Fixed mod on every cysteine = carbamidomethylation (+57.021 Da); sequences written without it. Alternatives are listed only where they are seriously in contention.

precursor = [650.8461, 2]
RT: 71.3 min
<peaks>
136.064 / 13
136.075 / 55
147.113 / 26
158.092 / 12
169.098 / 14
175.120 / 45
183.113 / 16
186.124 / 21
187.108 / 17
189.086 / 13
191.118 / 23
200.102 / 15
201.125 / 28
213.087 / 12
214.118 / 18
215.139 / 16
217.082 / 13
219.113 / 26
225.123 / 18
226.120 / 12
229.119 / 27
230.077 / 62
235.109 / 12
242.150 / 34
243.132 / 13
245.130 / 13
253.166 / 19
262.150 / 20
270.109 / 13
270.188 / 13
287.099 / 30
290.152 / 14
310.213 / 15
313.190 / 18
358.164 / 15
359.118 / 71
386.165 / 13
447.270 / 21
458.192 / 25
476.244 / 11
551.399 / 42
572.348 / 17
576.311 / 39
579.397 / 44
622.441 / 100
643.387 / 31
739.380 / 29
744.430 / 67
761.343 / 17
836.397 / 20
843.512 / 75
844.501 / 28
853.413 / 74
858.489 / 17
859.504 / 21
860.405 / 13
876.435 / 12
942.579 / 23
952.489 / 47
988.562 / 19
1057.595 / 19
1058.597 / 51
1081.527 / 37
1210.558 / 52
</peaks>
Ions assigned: 175.120 = y1, 572.348 = y6, 643.387 = y7, 744.430 = y8, 843.512 = y9, 942.579 = y10, 230.077 = b2, 359.118 = b3, 458.192 = b4, 158.092 = y1-NH3
What it could be:
* NDEVVTAGGILGR [99%]
PTMs: none
Precursor mass error: -0.5 ppm
Bonds covered: 7 of 12
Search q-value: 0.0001
Protein: Sec translocon accessory complex subunit YajC (yajC, Q1LJ58)
Position in protein: 58-70
Species: Cupriavidus metallidurans
Order not shown by the fragments: N1-D2, G8-G12

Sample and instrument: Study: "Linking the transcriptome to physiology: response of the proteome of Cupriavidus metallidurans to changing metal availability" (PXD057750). The biological source of the sample is Cupriavidus metallidurans CH34. The digest was prepared with trypsin. Recorded with HCD fragmentation (instrument: Orbitrap Exploris 480).